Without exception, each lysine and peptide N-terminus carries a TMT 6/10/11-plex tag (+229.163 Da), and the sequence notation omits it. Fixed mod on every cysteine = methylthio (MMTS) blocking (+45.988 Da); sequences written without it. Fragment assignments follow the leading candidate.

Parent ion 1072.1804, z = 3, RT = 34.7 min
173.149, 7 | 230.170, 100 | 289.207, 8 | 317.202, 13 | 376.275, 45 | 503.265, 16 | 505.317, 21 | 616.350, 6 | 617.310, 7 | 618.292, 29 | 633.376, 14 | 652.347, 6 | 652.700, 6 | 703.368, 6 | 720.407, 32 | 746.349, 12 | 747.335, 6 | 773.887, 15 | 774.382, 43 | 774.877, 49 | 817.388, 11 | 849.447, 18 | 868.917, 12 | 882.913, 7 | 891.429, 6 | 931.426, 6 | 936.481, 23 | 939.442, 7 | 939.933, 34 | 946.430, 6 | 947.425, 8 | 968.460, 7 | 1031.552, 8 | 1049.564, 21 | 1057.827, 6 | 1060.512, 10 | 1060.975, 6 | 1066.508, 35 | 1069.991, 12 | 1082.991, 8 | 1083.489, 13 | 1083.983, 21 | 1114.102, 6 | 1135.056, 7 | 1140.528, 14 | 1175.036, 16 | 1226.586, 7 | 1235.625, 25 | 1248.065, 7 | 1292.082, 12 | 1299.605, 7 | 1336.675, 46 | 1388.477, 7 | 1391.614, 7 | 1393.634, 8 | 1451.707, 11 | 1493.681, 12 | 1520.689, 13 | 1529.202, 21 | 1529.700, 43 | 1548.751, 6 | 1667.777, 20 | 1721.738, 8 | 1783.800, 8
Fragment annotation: 230.170 -> cleaved tag, 289.207 -> a1, 317.202 -> b1, 376.275 -> y1, 503.265 -> b3, 505.317 -> y2, 616.350 -> y3-17, 617.310 -> b4, 633.376 -> y3, 652.347 -> b8^2+, 720.407 -> y4, 746.349 -> b5, 774.382 -> b10^2+, 774.877 -> b10^2+ isotope, 817.388 -> b6, 849.447 -> y5, 931.426 -> b13-17^2+, 936.481 -> y6, 939.933 -> b13^2+, 946.430 -> b7, 947.425 -> y15-18^2+, 1031.552 -> y7-18, 1049.564 -> y7, 1066.508 -> precursor-17^3+, 1083.489 -> b16^2+, 1083.983 -> b16^2+ isotope, 1135.056 -> y16^2+, 1175.036 -> b18-17^2+, 1226.586 -> y18-17^2+, 1235.625 -> y9, 1248.065 -> b19^2+, 1299.605 -> y19^2+, 1336.675 -> y10, 1451.707 -> y11, 1667.777 -> y13
Top candidate: SGENEAQ[+0.9840]KEDSEDTGELSESQEK
How sure: 90%
Runners-up: SGEN[+0.9840]EAQKEDSEDTGELSESQEK, 5%
Chemical formula: C122[13C]12H215N30[15N]3O57 | Error: -1.8 ppm | Matched intensity: 70% | Backbone bonds with an ion: 18 of 22 | Protein: SH3 domain-binding glutamic acid-rich protein (Sh3bgr, Q9WUZ7) | Precursor neutral mass: 3213.519 Da

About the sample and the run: Sample: Mus musculus. Conditions of this sample: strain: C57BL/6J; material: quadriceps muscle; extract: TiO2 phosphopeptide enrichment (acetyl-lysine flow-through); sex: female; mixed groups: young, aged, aged + Corylin, pooled reference. enzyme=trypsin. Note that the instrument was Orbitrap Fusion Lumos.